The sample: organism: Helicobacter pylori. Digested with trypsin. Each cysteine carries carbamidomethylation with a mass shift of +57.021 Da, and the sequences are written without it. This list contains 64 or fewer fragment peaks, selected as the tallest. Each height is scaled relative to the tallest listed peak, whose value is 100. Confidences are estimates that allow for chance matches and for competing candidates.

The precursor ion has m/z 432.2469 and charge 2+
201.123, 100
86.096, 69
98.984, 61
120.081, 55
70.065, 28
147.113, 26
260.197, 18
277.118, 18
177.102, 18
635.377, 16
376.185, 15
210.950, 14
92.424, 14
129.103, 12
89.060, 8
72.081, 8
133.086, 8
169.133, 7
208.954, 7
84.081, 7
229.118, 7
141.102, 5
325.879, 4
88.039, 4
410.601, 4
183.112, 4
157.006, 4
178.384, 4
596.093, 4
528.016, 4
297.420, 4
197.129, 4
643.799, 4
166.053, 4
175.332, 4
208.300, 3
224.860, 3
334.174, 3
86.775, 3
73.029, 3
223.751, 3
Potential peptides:
  DLFEVLK [80%]
  none of these [20%]
Observed mass: 862.479 Da
Fragment assignments:
147.113: y1
260.197: y2
635.377: y5
229.118: b2
376.185: b3
129.103: y1-H2O
88.039: a1
201.123: a2
277.118: int FE
72.081: Imm-V
84.081: Imm-K-NH3
86.096: Imm-L/I
120.081: Imm-F